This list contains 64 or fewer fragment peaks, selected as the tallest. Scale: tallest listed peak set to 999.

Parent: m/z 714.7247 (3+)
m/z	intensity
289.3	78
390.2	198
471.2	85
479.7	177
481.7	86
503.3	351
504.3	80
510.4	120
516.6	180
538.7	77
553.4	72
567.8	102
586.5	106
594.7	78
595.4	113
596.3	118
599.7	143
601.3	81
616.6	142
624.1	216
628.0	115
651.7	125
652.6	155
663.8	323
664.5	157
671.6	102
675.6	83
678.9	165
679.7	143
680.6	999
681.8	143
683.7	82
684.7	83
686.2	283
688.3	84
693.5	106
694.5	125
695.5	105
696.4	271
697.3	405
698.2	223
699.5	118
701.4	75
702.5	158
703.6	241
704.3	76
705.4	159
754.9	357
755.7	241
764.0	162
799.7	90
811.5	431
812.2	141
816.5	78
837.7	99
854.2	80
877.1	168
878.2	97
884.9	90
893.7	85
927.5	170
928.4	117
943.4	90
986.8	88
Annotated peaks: {"289.3": "y_2", "390.2": "y_3", "503.3": "y_4", "616.6": "y_5", "703.6": "y_6", "816.5": "y_7", "594.7": "y_10^2", "893.7": "y_15^2", "986.8": "y_17^2", "663.8": "b_11^2", "764.0": "b_13^2", "877.1": "b_15^2", "754.9": "b_13-H2O^2", "811.5": "b_14-H2O^2", "504.3": "y_4 isotope"}
Possible sequences:
1. [Carbamidomethyl]-ISVPRDVMLEELSLLTNR (75%)
2. ISVPRDVM[Carbamidomethyl]LEELSLLTNR (10%)
These differ only in where the modification sits.
Organism: Mus musculus | Measured neutral mass: 2141.152 Da

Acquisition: Organism(s): Mus musculus. Conditions of this sample: strain: C57BL/6J; material: soleus muscle; treatment: hypergravity. Peptides were produced with trypsin as the protease. Spectra were acquired on LTQ Orbitrap Elite. The fragment scans are low resolution (about ±0.5 m/z).